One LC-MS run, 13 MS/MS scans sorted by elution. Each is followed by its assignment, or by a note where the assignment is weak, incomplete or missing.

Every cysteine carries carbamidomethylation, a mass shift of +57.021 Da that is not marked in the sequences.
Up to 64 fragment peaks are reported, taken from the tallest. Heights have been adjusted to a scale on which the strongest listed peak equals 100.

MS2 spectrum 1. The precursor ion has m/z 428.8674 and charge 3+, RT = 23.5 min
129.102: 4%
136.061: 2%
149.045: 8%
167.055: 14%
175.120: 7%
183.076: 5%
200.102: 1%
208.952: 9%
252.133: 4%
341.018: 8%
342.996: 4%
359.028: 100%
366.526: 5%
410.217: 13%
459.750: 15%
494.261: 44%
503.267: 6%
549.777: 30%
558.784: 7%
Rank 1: unidentified

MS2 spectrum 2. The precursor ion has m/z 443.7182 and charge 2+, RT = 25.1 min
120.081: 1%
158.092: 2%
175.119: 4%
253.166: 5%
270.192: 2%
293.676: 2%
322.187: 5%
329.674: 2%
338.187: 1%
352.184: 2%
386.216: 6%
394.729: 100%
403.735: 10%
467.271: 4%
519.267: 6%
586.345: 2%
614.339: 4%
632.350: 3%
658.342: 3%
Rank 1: unassigned

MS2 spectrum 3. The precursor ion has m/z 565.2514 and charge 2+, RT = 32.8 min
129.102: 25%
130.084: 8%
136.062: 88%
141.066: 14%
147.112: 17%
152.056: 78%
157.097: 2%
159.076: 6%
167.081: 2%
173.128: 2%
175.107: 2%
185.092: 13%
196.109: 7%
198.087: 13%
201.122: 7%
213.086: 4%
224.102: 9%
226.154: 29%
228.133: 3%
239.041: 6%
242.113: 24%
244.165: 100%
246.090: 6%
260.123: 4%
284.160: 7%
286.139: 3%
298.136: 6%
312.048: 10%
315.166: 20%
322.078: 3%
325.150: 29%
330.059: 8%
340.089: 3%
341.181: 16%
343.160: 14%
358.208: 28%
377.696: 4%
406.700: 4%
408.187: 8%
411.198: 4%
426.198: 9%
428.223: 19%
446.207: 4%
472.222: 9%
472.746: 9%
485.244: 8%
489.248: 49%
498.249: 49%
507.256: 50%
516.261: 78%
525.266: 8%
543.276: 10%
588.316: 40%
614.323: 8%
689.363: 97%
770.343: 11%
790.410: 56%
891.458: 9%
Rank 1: S[Phospho]ATTTVMNPK (0.98)
Calculated monoisotopic mass: 1128.4886 Da
Residues the ladder does not order: S1-A2
Fragment ions: 129.102 [y1-H2O], 130.084 [y1-NH3], 141.066 [b2-H3PO4], 147.112 [y1], 173.128 [TV-CO internal], 201.122 [TV internal], 226.154 [y2-H2O], 239.041 [b2], 242.113 [b3-H3PO4], 244.165 [y2], 246.090 [MN internal], 322.078 [b3-H2O], 340.089 [b3], 341.181 [y3-NH3], 343.160 [b4-H3PO4], 358.208 [y3], 446.207 [TVMN internal], 472.222 [y4-NH3], 472.746 [y9-H2O^2+], 489.248 [y4], 516.261 [precursor-H3PO4^2+], 543.276 [b6-H3PO4], 588.316 [y5], 689.363 [y6], 790.410 [y7], 891.458 [y8]

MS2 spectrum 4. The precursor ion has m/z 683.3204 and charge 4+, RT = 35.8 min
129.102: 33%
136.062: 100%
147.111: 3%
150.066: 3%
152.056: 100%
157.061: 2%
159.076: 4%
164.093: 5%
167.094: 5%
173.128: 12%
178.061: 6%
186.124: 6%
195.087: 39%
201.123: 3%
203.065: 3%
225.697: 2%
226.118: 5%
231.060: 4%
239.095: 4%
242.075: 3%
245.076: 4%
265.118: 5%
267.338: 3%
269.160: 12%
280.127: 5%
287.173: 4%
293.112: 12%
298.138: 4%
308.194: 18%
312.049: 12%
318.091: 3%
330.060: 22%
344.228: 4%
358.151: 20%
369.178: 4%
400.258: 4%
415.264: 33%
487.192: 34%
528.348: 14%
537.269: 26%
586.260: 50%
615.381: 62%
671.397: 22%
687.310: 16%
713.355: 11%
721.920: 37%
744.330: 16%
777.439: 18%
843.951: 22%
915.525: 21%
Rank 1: GHYEVTGSDDETGKLQGSGVSLAS[Phospho]KK (0.98)
Calculated monoisotopic mass: 2729.2545 Da
Residues the ladder does not order: G1-H2, S8-V20, S21-K25
Fragment ions: 129.102 [y1-H2O], 147.111 [y1], 159.076 [TG internal], 167.094 [a2], 173.128 [VT-CO internal], 186.124 [GK internal], 195.087 [b2], 201.123 [VT internal], 203.065 [SD internal], 231.060 [DD internal], 245.076 [DE internal], 265.118 [YE-CO internal], 269.160 [TGK-H2O internal], 287.173 [TGK internal], 293.112 [YE internal], 308.194 [y6-H3PO4^2+], 318.091 [SDD internal], 344.228 [y3-H3PO4], 358.151 [b3], 415.264 [y4-H3PO4], 487.192 [b4], 528.348 [y5-H3PO4], 586.260 [b5], 615.381 [y6-H3PO4], 671.397 [y14-H3PO4^2+], 687.310 [b6], 713.355 [y6], 721.920 [y15-H3PO4^2+], 744.330 [b7], 843.951 [y17-H3PO4^2+], 915.525 [y10-H3PO4]

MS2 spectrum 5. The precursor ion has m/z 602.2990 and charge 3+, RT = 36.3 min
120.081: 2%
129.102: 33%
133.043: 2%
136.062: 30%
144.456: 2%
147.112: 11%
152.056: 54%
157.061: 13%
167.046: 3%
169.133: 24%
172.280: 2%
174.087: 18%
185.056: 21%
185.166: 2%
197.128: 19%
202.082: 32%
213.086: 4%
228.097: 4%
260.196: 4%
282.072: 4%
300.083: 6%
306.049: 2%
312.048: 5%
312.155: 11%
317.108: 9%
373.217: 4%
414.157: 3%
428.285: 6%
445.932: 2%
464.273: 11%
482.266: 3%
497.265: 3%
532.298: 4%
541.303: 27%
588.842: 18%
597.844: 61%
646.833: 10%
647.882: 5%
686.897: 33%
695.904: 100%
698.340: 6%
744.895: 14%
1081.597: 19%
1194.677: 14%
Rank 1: NSDPVIGTHTEKVS[Phospho]LK (0.85) or NSDPVIGT[Phospho]HTEKVSLK (0.10)
Same sequence; the site is what is uncertain.
Calculated monoisotopic mass: 1803.8768 Da
Residues the ladder does not order: N1-S2, I6-S14
Fragment ions (best match): 129.102 [y1-H2O], 147.112 [y1], 169.133 [PV-CO internal], 174.087 [a2], 185.056 [b2-NH3], 197.128 [PV internal], 202.082 [b2], 213.086 [DP internal], 260.196 [y2], 300.083 [b3-NH3], 312.155 [DPV internal], 317.108 [b3], 414.157 [b4], 428.285 [y4-H3PO4], 541.303 [y10-H3PO4^2+], 597.844 [y11-H3PO4^2+], 646.833 [y11^2+], 695.904 [y13-H3PO4^2+], 744.895 [y13^2+], 1081.597 [y10-H3PO4], 1194.677 [y11-H3PO4]

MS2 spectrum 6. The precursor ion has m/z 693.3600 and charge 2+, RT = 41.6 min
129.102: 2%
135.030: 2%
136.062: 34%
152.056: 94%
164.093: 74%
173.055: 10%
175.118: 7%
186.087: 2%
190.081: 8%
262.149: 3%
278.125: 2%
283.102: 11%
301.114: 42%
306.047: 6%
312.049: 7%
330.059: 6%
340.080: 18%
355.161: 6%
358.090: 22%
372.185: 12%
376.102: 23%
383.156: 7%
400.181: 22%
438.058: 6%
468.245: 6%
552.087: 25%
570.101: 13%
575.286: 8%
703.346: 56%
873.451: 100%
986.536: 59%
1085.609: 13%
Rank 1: no confident match

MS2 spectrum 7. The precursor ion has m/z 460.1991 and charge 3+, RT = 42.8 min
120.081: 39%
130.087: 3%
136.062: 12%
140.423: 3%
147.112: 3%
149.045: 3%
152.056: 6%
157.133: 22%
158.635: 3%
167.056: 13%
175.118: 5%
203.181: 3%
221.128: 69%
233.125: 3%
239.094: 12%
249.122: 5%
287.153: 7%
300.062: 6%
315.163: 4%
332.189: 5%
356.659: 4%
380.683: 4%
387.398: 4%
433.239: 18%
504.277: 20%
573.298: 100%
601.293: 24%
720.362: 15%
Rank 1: no peptide assigned

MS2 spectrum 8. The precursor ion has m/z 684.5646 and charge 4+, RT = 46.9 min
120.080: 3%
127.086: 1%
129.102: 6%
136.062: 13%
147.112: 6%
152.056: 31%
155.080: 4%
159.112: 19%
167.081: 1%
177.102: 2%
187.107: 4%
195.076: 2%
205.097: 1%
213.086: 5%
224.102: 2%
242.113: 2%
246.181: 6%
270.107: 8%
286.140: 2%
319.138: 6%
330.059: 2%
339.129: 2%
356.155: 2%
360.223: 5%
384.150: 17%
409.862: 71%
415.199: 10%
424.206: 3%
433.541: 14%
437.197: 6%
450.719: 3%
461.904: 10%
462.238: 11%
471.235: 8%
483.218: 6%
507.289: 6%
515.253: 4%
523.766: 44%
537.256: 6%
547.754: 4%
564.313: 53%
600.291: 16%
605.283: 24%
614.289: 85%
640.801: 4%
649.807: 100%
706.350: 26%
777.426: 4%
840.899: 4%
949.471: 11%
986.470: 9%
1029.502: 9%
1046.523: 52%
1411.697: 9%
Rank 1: no peptide assigned

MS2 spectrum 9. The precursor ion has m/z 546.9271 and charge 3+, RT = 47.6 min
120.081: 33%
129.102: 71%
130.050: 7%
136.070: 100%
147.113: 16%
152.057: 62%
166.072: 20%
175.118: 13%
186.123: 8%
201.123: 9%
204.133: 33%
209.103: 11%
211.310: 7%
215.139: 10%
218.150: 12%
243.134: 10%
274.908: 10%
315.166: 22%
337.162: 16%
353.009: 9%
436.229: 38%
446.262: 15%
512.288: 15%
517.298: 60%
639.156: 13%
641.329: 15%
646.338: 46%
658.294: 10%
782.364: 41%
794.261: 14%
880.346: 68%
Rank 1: KLPSDS[Phospho]GDLEALEGK (0.45) or KLPS[Phospho]DSGDLEALEGK (0.45)
Same sequence; the site is what is uncertain.
Fragment ions (best match): 129.102 [y1-H2O], 147.113 [y1], 186.123 [y2-H2O], 204.133 [y2], 315.166 [y3-H2O], 446.262 [y4], 517.298 [y5], 646.338 [y6], 782.364 [b8-H3PO4], 880.346 [b8]

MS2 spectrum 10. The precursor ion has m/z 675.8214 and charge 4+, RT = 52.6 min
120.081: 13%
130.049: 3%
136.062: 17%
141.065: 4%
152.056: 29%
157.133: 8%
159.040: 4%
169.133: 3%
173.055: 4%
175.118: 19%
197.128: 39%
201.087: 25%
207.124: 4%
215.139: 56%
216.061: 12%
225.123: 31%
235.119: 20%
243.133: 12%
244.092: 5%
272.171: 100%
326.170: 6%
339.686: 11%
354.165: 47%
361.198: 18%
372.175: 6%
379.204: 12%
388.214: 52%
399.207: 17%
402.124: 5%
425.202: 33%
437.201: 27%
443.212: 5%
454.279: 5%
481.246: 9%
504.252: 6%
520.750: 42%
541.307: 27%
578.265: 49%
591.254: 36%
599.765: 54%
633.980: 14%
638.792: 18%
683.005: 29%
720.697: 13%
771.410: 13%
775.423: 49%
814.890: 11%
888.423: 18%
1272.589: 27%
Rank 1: unknown

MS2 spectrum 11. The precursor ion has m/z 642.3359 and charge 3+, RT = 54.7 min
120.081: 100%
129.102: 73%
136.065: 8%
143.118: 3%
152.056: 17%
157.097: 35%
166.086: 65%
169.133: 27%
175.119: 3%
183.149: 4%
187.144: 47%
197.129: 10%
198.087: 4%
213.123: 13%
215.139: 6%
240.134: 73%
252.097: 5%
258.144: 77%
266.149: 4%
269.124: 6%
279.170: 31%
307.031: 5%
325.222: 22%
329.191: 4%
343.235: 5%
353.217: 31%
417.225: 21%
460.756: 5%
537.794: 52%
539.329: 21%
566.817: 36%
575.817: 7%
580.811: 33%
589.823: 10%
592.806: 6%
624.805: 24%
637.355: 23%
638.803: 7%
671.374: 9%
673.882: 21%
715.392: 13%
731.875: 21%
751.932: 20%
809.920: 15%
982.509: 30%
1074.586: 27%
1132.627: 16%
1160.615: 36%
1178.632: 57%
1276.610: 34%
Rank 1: no reliable match

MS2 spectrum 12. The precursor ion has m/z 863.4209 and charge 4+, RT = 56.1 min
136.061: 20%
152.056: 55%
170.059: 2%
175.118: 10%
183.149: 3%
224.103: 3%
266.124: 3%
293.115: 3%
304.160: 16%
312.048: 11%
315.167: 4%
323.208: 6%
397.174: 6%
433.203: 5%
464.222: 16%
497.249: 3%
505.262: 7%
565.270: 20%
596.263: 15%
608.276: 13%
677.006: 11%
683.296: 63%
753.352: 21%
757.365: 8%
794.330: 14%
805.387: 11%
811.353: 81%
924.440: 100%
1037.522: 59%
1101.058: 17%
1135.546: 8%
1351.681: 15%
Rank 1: unassigned

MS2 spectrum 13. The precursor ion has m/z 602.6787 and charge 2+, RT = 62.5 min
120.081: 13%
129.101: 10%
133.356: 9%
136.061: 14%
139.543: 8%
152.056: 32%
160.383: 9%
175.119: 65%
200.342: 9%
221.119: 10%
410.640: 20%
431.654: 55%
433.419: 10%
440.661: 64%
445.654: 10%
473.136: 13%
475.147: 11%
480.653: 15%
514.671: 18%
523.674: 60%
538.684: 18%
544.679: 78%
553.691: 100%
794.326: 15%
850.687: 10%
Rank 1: not identified

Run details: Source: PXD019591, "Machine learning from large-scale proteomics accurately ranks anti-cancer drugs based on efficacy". The sample derives from Homo sapiens. Proteins were subjected to digestion with trypsin. Tandem mass spectra were obtained on Q Exactive Plus.